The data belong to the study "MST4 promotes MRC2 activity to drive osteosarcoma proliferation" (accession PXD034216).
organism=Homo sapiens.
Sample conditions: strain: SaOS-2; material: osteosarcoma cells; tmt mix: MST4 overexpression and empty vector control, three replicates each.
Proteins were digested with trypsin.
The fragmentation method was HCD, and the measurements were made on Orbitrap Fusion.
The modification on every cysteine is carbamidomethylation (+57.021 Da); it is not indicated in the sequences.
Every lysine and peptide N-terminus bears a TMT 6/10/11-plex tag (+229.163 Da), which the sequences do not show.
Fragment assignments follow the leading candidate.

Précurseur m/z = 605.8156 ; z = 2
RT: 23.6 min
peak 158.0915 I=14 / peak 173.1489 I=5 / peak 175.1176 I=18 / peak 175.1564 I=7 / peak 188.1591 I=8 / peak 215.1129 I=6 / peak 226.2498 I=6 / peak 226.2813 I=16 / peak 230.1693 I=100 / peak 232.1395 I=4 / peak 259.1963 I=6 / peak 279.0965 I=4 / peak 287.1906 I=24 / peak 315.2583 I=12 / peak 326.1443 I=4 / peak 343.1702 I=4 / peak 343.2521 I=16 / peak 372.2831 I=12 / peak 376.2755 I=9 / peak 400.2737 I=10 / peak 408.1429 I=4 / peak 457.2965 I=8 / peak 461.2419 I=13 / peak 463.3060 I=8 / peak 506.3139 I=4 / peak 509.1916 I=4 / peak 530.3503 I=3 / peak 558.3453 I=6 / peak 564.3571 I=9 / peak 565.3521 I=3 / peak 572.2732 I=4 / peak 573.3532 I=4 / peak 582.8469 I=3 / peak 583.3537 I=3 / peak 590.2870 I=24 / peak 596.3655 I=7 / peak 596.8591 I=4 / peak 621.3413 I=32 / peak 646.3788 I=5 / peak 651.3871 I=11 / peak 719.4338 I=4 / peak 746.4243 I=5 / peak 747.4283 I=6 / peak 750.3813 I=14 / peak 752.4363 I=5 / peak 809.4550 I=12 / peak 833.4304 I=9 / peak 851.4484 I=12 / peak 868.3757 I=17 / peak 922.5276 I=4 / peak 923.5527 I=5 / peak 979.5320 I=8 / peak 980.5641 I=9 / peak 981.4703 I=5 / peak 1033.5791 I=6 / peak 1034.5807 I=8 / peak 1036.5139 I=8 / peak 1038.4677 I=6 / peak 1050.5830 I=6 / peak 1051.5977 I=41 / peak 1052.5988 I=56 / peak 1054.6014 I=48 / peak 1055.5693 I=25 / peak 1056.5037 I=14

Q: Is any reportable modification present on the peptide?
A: None.

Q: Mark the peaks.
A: 158.09 y(1)-NH3; 175.12 y(1); 215.11 y(2)-NH3; 230.17 intact tag; 232.14 y(2); 315.26 a(1); 343.17 y(3)-NH3; 343.25 b(1); 461.24 y(4); 506.31 b(2); 572.27 y(5)-H2O; 590.29 y(5); 621.34 b(3); 750.38 b(4); 833.43 b(5)-H2O; 868.38 y(7); 1036.51 b(7)

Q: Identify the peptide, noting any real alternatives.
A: IYDETQGR
Certainty: very strong, 99%

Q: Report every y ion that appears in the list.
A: y1, y2, y4, y5 and y7.

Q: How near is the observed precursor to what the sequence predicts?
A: Calc. m/z 605.8169, error -2.2 ppm.

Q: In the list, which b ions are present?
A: b1, b2, b3, b4 and b7.